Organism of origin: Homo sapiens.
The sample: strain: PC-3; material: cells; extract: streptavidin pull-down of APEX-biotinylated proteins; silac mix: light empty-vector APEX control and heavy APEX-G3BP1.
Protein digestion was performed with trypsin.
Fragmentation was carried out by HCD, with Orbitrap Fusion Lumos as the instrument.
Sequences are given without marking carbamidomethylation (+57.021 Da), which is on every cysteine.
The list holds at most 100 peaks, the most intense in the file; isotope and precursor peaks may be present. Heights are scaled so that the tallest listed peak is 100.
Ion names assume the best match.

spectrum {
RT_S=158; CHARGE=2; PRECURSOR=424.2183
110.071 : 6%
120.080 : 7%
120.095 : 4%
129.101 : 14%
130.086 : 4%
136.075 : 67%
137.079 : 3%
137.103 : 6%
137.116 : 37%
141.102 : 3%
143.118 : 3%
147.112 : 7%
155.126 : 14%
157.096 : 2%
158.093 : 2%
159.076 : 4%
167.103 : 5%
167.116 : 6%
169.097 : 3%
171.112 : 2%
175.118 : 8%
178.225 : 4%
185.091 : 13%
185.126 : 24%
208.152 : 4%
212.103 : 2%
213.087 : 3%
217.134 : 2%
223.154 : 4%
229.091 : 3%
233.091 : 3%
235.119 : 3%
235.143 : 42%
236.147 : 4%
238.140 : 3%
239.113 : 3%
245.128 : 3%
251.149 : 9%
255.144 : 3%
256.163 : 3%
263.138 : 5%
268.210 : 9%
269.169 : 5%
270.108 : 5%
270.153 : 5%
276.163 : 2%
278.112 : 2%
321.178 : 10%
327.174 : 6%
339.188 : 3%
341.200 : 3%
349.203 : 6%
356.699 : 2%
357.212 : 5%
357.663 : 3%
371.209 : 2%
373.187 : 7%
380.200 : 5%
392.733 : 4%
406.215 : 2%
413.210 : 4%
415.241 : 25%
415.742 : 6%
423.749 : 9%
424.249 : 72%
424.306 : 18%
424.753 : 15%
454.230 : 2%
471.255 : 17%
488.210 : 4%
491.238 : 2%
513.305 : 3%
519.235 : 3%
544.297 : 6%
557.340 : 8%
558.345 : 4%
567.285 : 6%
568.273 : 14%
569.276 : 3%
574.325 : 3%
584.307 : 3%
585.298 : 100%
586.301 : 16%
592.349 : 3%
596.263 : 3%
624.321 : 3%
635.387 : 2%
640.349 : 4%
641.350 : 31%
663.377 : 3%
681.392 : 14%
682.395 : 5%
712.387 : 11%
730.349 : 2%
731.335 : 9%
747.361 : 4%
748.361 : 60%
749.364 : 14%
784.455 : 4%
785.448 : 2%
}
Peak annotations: 185.13 [y1 +R[Label:13C(6)15N(4)]], 256.16 [y2 +A], 357.21 [y3 +T], 471.26 [y4 +N], 585.30 [y5 +N], 748.36 [y6 +Y], 263.14 [b2 +VY], 167.12 [y1-H2O], 454.23 [y4-NH3], 567.29 [y5-H2O], 568.27 [y5-NH3], 730.35 [y6-H2O], 731.34 [y6-NH3], 245.13 [b2-H2O], 235.14 [a2], 229.09 [internal-NN], 278.11 [internal-YN], 136.08 [imm. Y], 137.08 [imm. Y+i], 236.15 [a2+i], 569.28 [y5-NH3+i], 586.30 [y5+i], 749.36 [y6+i]
Rank 1: VYNNTAR[Label:13C(6)15N(4)]
Chance of being right: 0.99
Runners-up: none close
Mods: a heavy SILAC label on R7
Theoretical neutral mass: 846.4223 Da
Bond coverage: 6 of 6
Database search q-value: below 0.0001
Measured neutral mass: 846.422 Da